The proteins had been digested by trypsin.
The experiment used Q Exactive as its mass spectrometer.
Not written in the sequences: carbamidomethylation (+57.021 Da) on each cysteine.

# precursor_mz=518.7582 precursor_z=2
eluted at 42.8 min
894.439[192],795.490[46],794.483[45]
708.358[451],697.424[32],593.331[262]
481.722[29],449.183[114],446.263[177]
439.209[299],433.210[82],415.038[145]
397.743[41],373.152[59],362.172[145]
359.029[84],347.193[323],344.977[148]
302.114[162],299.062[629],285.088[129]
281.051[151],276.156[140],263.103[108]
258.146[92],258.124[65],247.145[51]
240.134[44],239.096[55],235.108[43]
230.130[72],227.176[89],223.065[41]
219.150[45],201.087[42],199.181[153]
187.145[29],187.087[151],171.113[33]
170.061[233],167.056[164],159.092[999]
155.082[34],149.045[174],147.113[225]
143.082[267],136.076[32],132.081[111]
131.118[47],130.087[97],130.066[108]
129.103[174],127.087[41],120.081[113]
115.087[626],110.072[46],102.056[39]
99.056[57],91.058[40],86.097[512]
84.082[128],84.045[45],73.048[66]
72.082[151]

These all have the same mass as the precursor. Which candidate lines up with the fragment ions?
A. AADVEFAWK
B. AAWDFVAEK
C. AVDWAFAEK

Option B. b and y ions matched: 4 for A, 8 for B and 4 for C.

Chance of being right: 0.99
Assignments:
m/z 159.09: immonium W
m/z 115.09: a2
m/z 708.36: y6
m/z 347.19: y3
m/z 439.21: y7-NH3²⁺
m/z 143.08: b2
m/z 593.33: y5
m/z 147.11: y1
m/z 894.44: y7
m/z 446.26: y4
m/z 129.10: y1-H2O
m/z 302.11: int. WD
m/z 72.08: immonium V
m/z 362.17: int. DFV
m/z 276.16: y2
m/z 84.08: immonium K-NH3
m/z 449.18: int. WDF
m/z 120.08: immonium F
m/z 263.10: int. DF
m/z 130.09: y1-NH3
m/z 258.15: y2-H2O
m/z 433.21: int. DFVA
m/z 230.13: int. AW-CO
m/z 258.12: int. AW
m/z 373.15: int. AWD
m/z 247.15: int. FV
m/z 84.05: immonium E-H2O
m/z 219.15: int. FV-CO
m/z 235.11: int. DF-CO
m/z 201.09: int. AE
m/z 102.06: immonium E
m/z 171.11: int. VA